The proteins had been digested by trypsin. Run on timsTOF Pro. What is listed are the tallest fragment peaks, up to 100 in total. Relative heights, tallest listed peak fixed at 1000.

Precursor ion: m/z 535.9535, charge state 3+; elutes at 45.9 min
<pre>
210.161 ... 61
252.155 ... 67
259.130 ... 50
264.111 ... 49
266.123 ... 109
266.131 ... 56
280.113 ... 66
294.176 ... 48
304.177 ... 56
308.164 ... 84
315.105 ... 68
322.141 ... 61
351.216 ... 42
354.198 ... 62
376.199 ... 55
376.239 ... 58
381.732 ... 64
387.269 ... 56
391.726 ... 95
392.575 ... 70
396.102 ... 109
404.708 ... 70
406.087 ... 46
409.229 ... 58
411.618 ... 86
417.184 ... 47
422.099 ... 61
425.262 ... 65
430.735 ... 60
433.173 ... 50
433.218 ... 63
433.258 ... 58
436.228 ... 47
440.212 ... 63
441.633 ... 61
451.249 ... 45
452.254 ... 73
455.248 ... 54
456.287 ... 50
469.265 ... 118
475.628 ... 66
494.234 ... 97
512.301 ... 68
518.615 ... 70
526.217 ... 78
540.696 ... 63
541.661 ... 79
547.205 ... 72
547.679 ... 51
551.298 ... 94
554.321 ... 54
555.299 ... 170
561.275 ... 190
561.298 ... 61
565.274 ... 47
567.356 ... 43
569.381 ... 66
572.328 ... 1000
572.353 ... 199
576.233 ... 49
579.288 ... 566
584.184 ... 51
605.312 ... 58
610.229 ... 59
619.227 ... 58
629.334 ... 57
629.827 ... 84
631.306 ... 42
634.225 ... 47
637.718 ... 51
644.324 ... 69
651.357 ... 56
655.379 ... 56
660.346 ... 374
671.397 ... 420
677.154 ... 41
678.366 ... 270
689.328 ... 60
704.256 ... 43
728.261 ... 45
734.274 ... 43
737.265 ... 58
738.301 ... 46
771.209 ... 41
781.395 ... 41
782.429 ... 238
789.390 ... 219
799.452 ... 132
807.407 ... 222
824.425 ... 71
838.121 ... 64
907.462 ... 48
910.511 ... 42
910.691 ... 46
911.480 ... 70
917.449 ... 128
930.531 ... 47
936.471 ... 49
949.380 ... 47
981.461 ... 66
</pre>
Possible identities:
1. EAIHQVEQVFIHR (prob. 99%)
Monoisotopic mass: 1604.8423 Da
Backbone bonds with an ion: 7 of 12
Measured neutral mass: 1604.839 Da
Annotated peaks: 572.328: y4 | 579.288: b5 | 671.397: y5 | 660.346: b6-H2O | 678.366: b6 | 782.429: y6-NH3 | 807.407: b7 | 789.390: b7-H2O | 561.275: b5-H2O | 555.299: y4-NH3 | 799.452: y6 | 917.449: b8-H2O | 469.265: y11^3 | 266.123: int(HQ) | 494.234: int(HQVE) | 391.726: y6-NH3^2 | 911.480: y7-NH3 | 425.262: y3 | 433.218: b4-H2O | 554.321: y4-H2O